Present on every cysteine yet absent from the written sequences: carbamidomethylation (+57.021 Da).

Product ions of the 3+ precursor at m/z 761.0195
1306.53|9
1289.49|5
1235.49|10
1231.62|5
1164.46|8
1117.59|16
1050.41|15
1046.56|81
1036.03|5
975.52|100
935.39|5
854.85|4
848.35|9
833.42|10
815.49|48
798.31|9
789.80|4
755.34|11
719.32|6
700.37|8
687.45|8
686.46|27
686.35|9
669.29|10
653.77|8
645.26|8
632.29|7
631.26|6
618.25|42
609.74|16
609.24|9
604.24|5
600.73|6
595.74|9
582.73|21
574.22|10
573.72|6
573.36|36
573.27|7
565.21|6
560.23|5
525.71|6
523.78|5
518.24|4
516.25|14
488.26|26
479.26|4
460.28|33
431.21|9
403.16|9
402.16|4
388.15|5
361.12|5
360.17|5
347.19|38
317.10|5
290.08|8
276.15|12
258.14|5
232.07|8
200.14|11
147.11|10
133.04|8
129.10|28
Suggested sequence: AKCASNSESDNAACEILLAEK, probability 99%
Modified residues: only the fixed ones
Chemical formula: C91H153N27O37S2
Theoretical neutral mass: 2280.0362 Da
Precursor mass error: +0.2 ppm
Explained intensity: 84%
Bonds covered: 19 of 20
Neutral mass: 2280.037 Da
Stretches of unproven order: A1-K2
Interpreted peaks: 147.11 [y1]; 276.15 [y2]; 347.19 [y3]; 460.28 [y4]; 573.36 [y5]; 815.49 [y7]; 975.52 [y8]; 488.26 [y8^2+]; 1046.56 [y9]; 523.78 [y9^2+]; 1117.59 [y10]; 200.14 [b2]; 360.17 [b3]; 431.21 [b4]; 518.24 [b5]; 632.29 [b6]; 719.32 [b7]; 848.35 [b8]; 935.39 [b9]; 1050.41 [b10]; 525.71 [b10^2+]; 1164.46 [b11]; 582.73 [b11^2+]; 1235.49 [b12]; 618.25 [b12^2+]; 1306.53 [b13]; 653.77 [b13^2+]; 798.31 [b15^2+]; 854.85 [b16^2+]; 129.10 [y1-18]; 258.14 [y2-18]; 479.26 [y8-18^2+]; 573.72 [b11-18^2+]; 574.22 [b11-17^2+]; 609.24 [b12-18^2+]; 609.74 [b12-17^2+]; 645.26 [b13-17^2+]; 789.80 [b15-17^2+]; 755.34 [precursor-17^3+]; 232.07 [CA internal]; 290.08 [CE internal]; 361.12 [ACE internal]; 403.16 [CEI internal]; 516.25 [CEIL internal]; 133.04 [immonium C(cam)]

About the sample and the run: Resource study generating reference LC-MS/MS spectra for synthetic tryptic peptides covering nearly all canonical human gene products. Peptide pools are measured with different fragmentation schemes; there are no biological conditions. Recorded for this sample: run type: standard. MS/MS fragmentation: HCD. The peptides are synthetic standards.